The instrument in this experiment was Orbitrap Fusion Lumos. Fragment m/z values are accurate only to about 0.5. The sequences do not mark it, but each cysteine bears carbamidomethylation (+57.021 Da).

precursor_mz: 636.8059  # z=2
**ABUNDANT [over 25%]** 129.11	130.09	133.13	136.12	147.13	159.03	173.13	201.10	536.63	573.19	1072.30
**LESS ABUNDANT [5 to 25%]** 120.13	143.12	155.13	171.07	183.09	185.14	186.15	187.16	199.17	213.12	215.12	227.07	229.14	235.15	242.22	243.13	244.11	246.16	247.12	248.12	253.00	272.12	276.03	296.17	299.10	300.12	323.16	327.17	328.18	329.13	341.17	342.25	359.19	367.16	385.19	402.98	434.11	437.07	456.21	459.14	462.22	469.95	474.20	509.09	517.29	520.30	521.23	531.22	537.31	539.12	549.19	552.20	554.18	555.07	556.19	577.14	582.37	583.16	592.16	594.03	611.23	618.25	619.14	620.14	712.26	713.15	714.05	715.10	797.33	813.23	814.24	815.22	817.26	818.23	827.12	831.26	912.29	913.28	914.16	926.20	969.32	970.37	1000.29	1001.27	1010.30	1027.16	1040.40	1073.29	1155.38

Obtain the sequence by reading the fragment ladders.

Taking the precursor at m/z 636.8059 with its charge of 2+, we get a neutral mass of 1271.597 Da.

y ions, from the C-terminus, starting at water plus a proton (19.018):
y1 147.13: +128.11 = K/Q
y2 246.16: +99.03 = V
y3 359.19: +113.03 = L/I
y4 474.20: +115.01 = D
y5 611.23: +137.03 = H
y6 797.33: +186.10 = W
y7 912.29: +114.96 = D
y8 1072.30: +160.01 = C(+57.02)
From: last y ion; to: whole peptide (MH+); difference: 200.30 = a gap that fits A + E, or L/I + S, or T + V (order open)

We read the b series from the N-terminus, starting from a proton (1.007):
b2 201.10: +200.09 = a gap that fits A + E, or L/I + S, or T + V (order open)
b? 914.16: +713.06 = unidentified residues
MH+ - H2O - last b ion: 340.43 = unidentified residues

Result: [gap 200.09]CDWHDLV(K/Q), incomplete where a mass is shown. L stands for leucine or isoleucine, which have the same mass.

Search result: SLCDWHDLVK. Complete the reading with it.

200.09: SL, 200.116 by calculation
Whole peptide: calculated 1271.597 Da, measured 1271.597.

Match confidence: confident
Identified fragments: 129.11 = y1-H2O, 130.09 = y1-NH3, 147.13 = y1, 159.03 = imm W, 173.13 = a2, 183.09 = b2-H2O, 201.10 = b2, 246.16 = y2, 341.17 = y3-H2O, 359.19 = y3, 474.20 = y4, 611.23 = y5, 797.33 = y6, 912.29 = y7, 913.28 = y7 M+1, 914.16 = b7, 1072.30 = y8, 1073.29 = y8 M+1